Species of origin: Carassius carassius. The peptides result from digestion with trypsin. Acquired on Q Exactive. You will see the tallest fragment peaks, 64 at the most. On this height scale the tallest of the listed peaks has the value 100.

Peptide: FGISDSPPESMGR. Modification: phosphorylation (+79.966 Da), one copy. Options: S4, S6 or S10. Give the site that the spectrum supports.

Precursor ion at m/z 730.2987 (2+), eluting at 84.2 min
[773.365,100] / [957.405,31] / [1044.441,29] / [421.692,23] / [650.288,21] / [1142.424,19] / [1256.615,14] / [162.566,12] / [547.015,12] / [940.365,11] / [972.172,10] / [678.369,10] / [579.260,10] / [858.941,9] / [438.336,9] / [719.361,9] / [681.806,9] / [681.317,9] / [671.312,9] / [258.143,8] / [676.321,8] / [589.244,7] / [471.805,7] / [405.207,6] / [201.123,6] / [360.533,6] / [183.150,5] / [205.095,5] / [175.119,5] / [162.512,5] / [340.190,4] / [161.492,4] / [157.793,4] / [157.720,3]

The modification is on S6: FGISDS(ph)PPESMGR. What is seen for b4 at 405.207 and y8 at 940.365 fits S6 and does not fit S4. On the basis of y6 at 676.321 and y7 at 773.365, the site that fits is S6, not S10.

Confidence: near certain
Assigned peaks: 175.12 y1 +R; 579.26 y5; 676.32 y6 +P; 773.37 y7 +P; 940.37 y8 +S(ph); 1142.42 y10 +SD; 205.10 b2 +FG; 405.21 b4 +IS; 421.69 y8-98(2+); 957.41 y9-98; 1044.44 y10-98; 681.32 parent-98(2+); 201.12 internal IS